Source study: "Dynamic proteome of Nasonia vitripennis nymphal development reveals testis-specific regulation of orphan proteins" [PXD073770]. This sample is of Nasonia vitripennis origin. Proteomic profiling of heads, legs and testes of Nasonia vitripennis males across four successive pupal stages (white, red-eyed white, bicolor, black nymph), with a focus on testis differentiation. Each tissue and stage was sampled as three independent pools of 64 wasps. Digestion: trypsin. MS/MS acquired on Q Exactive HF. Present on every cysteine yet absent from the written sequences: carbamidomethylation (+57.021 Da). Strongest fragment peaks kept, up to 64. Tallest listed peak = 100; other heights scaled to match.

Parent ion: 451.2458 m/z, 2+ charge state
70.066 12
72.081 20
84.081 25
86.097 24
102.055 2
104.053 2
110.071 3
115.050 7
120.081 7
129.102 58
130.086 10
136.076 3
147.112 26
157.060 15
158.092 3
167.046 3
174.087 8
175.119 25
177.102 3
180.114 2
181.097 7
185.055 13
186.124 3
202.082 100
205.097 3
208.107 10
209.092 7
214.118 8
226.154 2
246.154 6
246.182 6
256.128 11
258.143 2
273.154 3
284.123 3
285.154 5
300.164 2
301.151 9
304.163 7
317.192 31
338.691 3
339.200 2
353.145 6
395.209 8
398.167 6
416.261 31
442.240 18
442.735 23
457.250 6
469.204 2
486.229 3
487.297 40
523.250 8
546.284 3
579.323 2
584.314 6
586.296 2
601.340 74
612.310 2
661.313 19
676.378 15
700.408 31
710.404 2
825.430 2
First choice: SNVNAVAAR (99%)
Elemental formula: C36H64N14O13 | Precursor mass error: -0.8 ppm | Measured neutral mass: 900.477 Da | Stretches of unproven order: S1-N2
Identified fragments: imm V at 72.081, y1-NH3 at 158.092, a2 at 174.087, y1 at 175.119, b2-NH3 at 185.055, NV-CO internal at 186.124, b2 at 202.082, NV internal at 214.118, y2 at 246.154, a3 at 273.154, b3-NH3 at 284.123, VNA internal at 285.154, y3-NH3 at 300.164, b3 at 301.151, y3 at 317.192, b4-NH3 at 398.167, y4 at 416.261, parent-H2O++ at 442.240, parent-NH3++ at 442.735, b5-NH3 at 469.204, b5 at 486.229, y5 at 487.297, y6-NH3 at 584.314, y6 at 601.340, y7 at 700.408